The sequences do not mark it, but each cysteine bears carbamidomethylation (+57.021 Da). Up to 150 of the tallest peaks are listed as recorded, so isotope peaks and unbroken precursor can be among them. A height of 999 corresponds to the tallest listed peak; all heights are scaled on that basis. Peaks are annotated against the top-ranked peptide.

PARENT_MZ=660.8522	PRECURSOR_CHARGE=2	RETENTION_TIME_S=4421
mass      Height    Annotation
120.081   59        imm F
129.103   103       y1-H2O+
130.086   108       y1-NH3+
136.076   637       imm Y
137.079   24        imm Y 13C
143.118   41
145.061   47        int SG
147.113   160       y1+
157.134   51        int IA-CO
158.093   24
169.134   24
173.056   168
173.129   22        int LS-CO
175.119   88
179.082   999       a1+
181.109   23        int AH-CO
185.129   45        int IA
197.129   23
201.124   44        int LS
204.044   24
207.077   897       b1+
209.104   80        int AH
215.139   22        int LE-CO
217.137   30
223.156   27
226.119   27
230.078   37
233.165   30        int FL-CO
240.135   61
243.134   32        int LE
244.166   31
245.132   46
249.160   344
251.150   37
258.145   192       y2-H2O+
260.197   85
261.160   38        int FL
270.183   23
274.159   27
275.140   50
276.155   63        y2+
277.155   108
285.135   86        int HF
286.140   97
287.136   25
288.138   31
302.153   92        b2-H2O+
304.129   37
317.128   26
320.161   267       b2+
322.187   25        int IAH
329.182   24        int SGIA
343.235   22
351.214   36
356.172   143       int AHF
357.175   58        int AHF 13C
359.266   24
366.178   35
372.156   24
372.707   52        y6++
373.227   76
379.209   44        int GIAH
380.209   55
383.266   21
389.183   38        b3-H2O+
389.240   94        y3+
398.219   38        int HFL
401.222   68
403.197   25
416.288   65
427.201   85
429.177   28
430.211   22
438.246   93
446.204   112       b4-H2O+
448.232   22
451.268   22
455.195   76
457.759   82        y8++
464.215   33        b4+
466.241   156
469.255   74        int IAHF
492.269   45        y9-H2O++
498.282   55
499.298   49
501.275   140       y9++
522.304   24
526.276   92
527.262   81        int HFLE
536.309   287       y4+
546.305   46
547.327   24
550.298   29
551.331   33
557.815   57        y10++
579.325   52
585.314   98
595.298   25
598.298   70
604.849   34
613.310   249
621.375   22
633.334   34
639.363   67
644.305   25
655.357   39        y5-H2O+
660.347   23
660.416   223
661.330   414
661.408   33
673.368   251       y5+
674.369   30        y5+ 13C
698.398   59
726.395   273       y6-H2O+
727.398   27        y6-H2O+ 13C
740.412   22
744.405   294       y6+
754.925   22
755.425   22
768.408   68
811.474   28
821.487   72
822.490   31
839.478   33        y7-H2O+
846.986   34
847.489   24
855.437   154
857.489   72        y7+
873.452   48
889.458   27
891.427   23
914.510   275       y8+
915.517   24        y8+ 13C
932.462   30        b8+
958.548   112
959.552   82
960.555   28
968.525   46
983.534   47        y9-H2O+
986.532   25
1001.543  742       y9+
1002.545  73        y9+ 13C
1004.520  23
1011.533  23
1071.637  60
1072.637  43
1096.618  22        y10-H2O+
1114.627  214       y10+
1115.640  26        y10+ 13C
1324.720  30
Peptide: (+43.01)-YLSGIAHFLEK
Match confidence: very strong, 99%
Modified residues: carbamylation on the N-terminus; Molecular formula: C62H93N15O17; Calculated monoisotopic mass: 1319.6874 Da; Error: +1.9 ppm; Bonds covered: 10 of 10; Protein's organism: Homo sapiens

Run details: The sample under study is from Homo sapiens. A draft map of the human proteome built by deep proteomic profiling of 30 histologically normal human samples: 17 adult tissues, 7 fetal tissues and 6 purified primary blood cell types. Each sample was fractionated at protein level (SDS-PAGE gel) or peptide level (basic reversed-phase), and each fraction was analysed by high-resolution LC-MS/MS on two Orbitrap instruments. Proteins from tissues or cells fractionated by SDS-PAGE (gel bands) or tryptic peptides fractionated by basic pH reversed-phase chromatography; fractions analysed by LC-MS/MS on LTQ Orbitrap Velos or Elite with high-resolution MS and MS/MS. Recorded for this sample: clinical group: histologically normal; time: adult; material: CD4+ T cells; extract: basic reversed-phase peptide fractionation; method: basic reversed-phase fractionation, LTQ Orbitrap Elite; fraction: 02. Digestion enzyme: trypsin. Fragment ions were generated by HCD.